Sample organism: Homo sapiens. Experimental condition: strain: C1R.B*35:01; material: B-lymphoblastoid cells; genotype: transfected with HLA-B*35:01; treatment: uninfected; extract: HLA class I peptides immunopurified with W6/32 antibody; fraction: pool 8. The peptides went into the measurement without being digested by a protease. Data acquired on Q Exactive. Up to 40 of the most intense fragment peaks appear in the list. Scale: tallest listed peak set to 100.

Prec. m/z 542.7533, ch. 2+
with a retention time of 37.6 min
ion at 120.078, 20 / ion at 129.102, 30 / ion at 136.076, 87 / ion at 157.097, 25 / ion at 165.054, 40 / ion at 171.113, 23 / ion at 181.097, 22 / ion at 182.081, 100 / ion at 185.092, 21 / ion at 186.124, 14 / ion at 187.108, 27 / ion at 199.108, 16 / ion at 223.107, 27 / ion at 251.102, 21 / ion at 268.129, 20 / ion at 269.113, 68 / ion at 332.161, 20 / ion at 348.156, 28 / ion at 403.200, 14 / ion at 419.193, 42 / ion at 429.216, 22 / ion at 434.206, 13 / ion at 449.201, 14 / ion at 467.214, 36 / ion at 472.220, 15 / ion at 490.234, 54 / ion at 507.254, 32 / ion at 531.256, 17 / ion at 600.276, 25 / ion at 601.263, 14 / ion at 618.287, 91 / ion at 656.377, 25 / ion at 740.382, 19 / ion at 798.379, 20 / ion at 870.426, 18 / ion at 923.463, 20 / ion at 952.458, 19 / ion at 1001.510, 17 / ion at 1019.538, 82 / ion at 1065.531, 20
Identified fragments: 182.081 is y1 +Y | 269.113 is y2 +S | 467.214 is y4 +PT | 185.092 is b2 +SP | 348.156 is b3 +Y | 419.193 is b4 +A | 490.234 is b5 +A | 618.287 is b6 +Q | 251.102 is y2-18 | 449.201 is y4-18 | 472.220 is b5-18 | 600.276 is b6-18 | 601.263 is b6-17 | 798.379 is b8-18 | 157.097 is a2 | 171.113 is PT-28 internal | 181.097 is PT-18 internal | 199.108 is PT internal | 332.161 is PYA internal | 403.200 is PYAA internal | 434.206 is YAAQ internal | 531.256 is PYAAQ internal | 136.076 is Imm-Y
Leading candidate: SPYAAQPTSY, firm
Modified residues: none | Formula: C49H69N11O17 | Precursor mass error: +4.4 ppm | Matched intensity: 64% | Backbone bonds with an ion: 7 of 9 | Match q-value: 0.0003 | From protein: Beta-galactosidase (GLB1, P16278) | Protein positions: 322-331 | Stretches of unproven order: S1-P2, P7-T8